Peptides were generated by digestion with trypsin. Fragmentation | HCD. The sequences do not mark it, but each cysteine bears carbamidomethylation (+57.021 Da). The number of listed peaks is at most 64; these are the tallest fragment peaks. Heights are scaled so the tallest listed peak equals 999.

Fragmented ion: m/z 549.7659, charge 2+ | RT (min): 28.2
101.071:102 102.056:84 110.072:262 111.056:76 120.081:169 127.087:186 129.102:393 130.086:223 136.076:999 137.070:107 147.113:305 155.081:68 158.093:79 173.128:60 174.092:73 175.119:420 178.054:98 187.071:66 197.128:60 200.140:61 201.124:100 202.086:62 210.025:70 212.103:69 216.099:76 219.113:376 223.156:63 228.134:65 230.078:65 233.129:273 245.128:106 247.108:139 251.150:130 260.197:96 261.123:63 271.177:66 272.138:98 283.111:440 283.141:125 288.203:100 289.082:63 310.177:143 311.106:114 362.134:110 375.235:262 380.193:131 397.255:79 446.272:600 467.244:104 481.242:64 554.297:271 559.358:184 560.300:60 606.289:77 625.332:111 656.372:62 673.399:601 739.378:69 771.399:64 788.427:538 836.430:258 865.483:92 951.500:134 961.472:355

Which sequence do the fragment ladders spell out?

The 2+ precursor ion, m/z 549.7659, has neutral mass 1097.517 Da.

y ladder, read from the C-terminal end, beginning with water plus a proton (19.018):
y1 175.119: +156.101 = R
y2 288.203: +113.084 = L/I
y3 375.235: +87.032 = S
y4 446.272: +71.037 = A
y5 559.358: +113.086 = L/I
y6 673.399: +114.041 = N
y7 788.427: +115.028 = D
The whole peptide (MH+) lies 310.10 above the last y ion, matching a gap that fits M(+15.99) + Y (order open)

Partial sequence: [gap 310.10]DNLASLR. L is written for L/I.

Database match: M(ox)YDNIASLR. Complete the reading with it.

- M(ox)Y: calculated 310.099, observed 310.10
The peptide's calculated mass is 1097.518 Da.

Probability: 99%
Explained peaks:
175.119  y1
288.203  y2
375.235  y3
446.272  y4
559.358  y5
673.399  y6
788.427  y7
311.106  b2
158.093  y1-NH3
271.177  y2-NH3
656.372  y6-NH3
771.399  y7-NH3
467.244  y8-H2O++
247.108  b2-CH4SO
362.134  b3-CH4SO
283.111  a2
173.128  int. SL-CO
200.140  int. NI-CO
201.124  int. SL
228.134  int. NI
230.078  int. DN
136.076  immonium Y